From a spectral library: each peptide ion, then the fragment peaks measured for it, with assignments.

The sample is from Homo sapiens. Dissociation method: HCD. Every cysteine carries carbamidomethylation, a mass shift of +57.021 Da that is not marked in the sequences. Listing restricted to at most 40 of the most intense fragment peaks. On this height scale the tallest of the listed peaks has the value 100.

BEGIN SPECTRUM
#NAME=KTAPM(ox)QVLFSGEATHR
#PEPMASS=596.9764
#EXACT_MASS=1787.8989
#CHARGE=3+
MZ, Relative, Annotation
120.082, 45, F immonium
129.103, 53, 
136.076, 42, 
147.113, 29, 
173.093, 36, internal TA
175.120, 34, y1
187.145, 46, 
201.087, 46, internal EA
215.140, 33, 
217.138, 50, 
234.147, 23, 
301.187, 19, b3
310.177, 21, 
337.172, 24, b6^2
357.071, 32, 
358.070, 26, 
372.708, 20, 
379.184, 19, y7^2
381.215, 47, b4-NH3
397.210, 19, 
484.264, 30, y4
515.691, 28, 
670.333, 66, y6
673.337, 42, b6
680.407, 32, 
689.321, 73, 
693.343, 30, 
757.363, 100, y7
772.404, 48, b7
794.447, 47, 
865.379, 22, 
885.490, 37, b8
904.429, 98, y8
905.444, 50, 
923.485, 30, 
946.468, 38, 
947.463, 42, 
978.461, 27, 
994.519, 45, 
1017.513, 33, y9
END SPECTRUM
Match confidence: 99%

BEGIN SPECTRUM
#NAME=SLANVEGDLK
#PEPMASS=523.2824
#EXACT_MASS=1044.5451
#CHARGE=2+
MZ, Relative, Annotation
101.072, 2, 
110.072, 3, 
120.082, 4, 
128.108, 3, 
129.103, 4, y1-H2O
130.087, 2, y1-NH3
136.077, 2, 
147.114, 6, y1
157.135, 1, 
173.129, 100, a2
175.120, 3, 
186.088, 6, internal AN
186.125, 2, internal NV-CO
192.958, 3, 
192.969, 2, 
201.124, 35, b2
214.120, 2, internal NV
240.136, 1, 
260.198, 12, y2
272.161, 5, b3
285.157, 2, internal ANV
302.100, 2, internal EGD
341.184, 2, 
369.179, 3, b4-NH3
375.227, 2, y3
386.205, 2, b4
432.247, 11, y4
515.213, 2, 
543.280, 3, y5-H2O
561.291, 14, y5
586.251, 3, 
660.359, 11, y6
689.361, 2, 
730.388, 2, 
757.380, 2, y7-NH3
774.403, 18, y7
828.413, 3, y8-NH3
845.441, 44, y8
867.448, 2, 
938.485, 3, 
END SPECTRUM
Match confidence: 99%